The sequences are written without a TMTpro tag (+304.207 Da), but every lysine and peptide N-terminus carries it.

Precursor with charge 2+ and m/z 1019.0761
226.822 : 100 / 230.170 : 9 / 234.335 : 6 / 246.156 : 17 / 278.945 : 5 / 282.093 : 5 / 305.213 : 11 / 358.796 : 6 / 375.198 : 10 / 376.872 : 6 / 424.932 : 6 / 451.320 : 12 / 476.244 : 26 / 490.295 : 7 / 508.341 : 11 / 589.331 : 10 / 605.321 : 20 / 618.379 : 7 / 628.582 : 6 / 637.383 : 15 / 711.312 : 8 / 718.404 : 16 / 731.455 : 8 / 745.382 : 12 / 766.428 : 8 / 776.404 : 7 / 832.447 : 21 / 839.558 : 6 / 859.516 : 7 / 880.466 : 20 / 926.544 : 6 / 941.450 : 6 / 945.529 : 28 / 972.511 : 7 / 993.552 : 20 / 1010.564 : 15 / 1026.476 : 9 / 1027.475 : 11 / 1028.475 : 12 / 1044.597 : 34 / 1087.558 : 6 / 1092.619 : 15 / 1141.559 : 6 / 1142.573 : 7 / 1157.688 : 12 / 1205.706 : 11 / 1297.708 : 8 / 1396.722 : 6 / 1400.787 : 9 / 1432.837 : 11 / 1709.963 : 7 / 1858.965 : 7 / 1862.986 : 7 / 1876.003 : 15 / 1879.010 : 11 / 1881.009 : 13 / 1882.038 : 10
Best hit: GQDINLVLNEEGK - very high, 99%
Error: -1.1 ppm; Intensity explained: 40%; Protein: Uncharacterized protein (Bd2058, Q6MLF3); Organism: Bdellovibrio bacteriovorus; Neutral mass: 2036.138 Da; Order not shown by the fragments: G1-Q2
Explained peaks: cleaved tag at 305.213, y1 at 451.320, b2 at 490.295, y2 at 508.341, b3 at 605.321, y3 at 637.383, b4 at 718.404, y4 at 766.428, b5 at 832.447, y5 at 880.466, b6 at 945.529, y6 at 993.552, p-NH3^2 at 1010.564, b7 at 1044.597, y7 at 1092.619, b8 at 1157.688, y8 at 1205.706, y10 at 1432.837

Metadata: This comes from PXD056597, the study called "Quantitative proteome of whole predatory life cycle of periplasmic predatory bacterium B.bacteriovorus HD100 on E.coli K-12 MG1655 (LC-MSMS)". The sample was prepared from Bdellovibrio bacteriovorus HD100. Experimental condition: strain: HD100 and K-12 MG1655; material: cell pellet; genotype: wild type; medium: Ca/HEPES buffer. The protease here was trypsin. Spectra were acquired on Orbitrap Fusion Lumos.